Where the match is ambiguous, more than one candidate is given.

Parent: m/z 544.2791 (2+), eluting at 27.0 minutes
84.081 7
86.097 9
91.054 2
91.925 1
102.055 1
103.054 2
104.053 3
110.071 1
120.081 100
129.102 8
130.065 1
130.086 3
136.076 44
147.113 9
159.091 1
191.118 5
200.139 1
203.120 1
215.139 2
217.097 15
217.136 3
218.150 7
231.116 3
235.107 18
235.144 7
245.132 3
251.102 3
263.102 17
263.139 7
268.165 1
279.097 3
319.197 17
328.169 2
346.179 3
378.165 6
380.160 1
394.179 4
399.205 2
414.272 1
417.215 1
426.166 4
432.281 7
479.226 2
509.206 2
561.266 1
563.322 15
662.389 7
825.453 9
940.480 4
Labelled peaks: y1 = 147.113; y2 = 218.150; y3 = 319.197; y4 = 432.281; y5 = 563.322; y6 = 662.389; y7 = 825.453; y8 = 940.480; b2 = 263.102; b3 = 426.166; y1-H2O = 129.102; y1-NH3 = 130.086; y2-H2O = 200.139; y4-H2O = 414.272; a2 = 235.107; internal VM-CO = 203.120; internal IT = 215.139; internal MI-CO = 217.136; internal VM = 231.116; internal YV-CO = 235.144; internal MI = 245.132; internal DY-CO = 251.102; internal YV = 263.139; internal DY = 279.097; internal MIT-H2O = 328.169; internal MIT = 346.179; internal DYV = 378.165; internal YVM = 394.179; internal MITA = 417.215; internal DYVM = 509.206; imm. K-NH3 = 84.081; imm. L/I = 86.097; imm. M = 104.053; imm. F = 120.081; imm. Y = 136.076
Sequence: FDYVMITAK
Probability: 0.99
Modified residues: none
Chemical formula: C51H78N10O14S
Monoisotopic mass: 1086.5420 Da
Precursor error: +1.5 ppm
Explained intensity: 91%
Cleavages seen: 8 of 8
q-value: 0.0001
Protein: Copper amine oxidase-like domain-containing protein (Cthe_2383, A3DI06)
Residues: 186-194
Protein's organism: Acetivibrio thermocellus
Neutral mass: 1086.544 Da
Residues the ladder does not order: none

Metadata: The protease here was trypsin. Tandem mass spectra were obtained on Q Exactive by means of HCD fragmentation.